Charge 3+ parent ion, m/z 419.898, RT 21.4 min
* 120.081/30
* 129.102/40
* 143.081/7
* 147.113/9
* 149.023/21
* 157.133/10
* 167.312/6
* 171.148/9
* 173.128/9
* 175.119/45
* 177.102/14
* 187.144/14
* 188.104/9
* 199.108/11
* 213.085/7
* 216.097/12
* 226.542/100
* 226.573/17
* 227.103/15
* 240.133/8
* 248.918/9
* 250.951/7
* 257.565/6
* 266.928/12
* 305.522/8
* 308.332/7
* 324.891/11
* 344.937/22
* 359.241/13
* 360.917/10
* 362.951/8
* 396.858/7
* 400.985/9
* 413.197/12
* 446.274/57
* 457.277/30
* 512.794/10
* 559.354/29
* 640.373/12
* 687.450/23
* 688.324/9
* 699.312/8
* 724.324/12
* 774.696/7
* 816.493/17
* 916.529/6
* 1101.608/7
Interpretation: NTEPEKLSAIR (99%)
Modified residues: none; Molecular formula: C53H92N16O19; Explained intensity: 32%; Bonds covered: 8 of 10; Protein: HMG box domain-containing protein (FOMPIDRAFT_1026247, S8F603); Measured neutral mass: 1256.672 Da
What each peak is: y1 = 175.119; y3 = 359.241; y4 = 446.274; y5 = 559.354; y6 = 687.450; y7 = 816.493; y8++ = 457.277; b2 = 216.097; y9-H2O++ = 512.794; a2 = 188.104

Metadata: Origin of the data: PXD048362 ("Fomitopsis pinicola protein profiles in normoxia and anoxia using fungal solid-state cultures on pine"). The sample was taken from Fomitopsis pinicola. The proteins had been digested by trypsin. The peptides were measured on Orbitrap Exploris 480.